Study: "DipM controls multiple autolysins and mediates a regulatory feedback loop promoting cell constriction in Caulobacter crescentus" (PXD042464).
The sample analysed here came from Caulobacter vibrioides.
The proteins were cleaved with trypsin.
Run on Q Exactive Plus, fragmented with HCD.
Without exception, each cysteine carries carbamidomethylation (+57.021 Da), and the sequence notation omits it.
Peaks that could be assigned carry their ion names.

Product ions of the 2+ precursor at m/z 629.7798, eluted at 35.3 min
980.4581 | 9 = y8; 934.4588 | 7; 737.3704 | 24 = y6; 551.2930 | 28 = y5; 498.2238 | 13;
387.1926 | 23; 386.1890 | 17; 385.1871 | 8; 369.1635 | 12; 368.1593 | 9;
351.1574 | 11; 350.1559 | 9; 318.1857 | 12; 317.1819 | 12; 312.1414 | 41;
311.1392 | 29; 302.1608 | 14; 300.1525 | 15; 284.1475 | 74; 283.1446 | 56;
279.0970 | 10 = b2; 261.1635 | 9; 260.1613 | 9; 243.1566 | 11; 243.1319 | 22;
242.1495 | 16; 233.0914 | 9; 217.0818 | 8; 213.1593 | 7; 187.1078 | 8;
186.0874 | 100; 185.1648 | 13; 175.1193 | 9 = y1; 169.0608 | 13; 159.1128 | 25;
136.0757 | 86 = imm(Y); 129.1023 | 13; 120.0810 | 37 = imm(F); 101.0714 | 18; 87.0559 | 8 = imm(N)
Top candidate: YDNEWGFATR - 70%
Observed mass: 1257.545 Da